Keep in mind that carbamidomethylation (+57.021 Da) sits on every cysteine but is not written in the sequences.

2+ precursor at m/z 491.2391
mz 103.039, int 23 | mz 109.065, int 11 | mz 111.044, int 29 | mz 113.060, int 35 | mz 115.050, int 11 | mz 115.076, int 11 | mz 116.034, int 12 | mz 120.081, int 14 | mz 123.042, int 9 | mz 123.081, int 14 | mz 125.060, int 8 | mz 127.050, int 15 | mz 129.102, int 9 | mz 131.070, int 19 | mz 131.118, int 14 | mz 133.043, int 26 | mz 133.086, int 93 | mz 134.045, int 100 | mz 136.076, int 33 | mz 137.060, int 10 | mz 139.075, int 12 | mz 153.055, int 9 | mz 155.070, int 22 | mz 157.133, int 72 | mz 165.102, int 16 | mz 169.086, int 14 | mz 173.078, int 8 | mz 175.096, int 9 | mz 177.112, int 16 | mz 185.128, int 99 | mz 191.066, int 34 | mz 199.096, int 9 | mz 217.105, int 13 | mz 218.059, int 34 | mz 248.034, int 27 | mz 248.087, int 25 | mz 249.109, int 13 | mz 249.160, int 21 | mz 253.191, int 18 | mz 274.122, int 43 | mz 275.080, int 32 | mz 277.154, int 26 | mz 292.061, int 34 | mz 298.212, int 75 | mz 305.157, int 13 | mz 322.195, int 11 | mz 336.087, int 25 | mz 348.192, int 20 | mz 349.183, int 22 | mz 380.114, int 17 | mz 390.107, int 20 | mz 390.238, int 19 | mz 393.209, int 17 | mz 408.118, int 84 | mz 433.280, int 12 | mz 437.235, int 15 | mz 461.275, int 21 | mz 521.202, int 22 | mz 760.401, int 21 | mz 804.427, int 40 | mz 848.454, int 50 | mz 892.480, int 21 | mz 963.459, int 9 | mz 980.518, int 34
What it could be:
1. ALLYLCGGD	99%
Modifications: only the fixed ones
Error: -0.1 ppm
Share of listed intensity explained: 41%
Bonds covered: 7 of 8
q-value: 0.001
Measured neutral mass: 980.464 Da
Interpreted peaks: 134.045 -> y1, 191.066 -> y2, 248.087 -> y3, 408.118 -> y4, 521.202 -> y5, 185.128 -> b2, 298.212 -> b3, 461.275 -> b4, 116.034 -> y1-H2O, 390.107 -> y4-H2O, 157.133 -> a2, 433.280 -> a4, 275.080 -> internal-CGG, 390.238 -> internal-LLY, 133.043 -> Imm-C(cam), 136.076 -> Imm-Y

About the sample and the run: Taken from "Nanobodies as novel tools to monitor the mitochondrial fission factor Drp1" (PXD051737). The sample material stems from Homo sapiens. Recorded for this sample: strain: U2OS; material: cell lysate pull-down (bound fraction); extract: nanotrap immunoprecipitation. Digestion protease: trypsin. The data come from Q Exactive HF. Processing: isotope clusters collapsed and converted to charge 1; other peaks left as measured.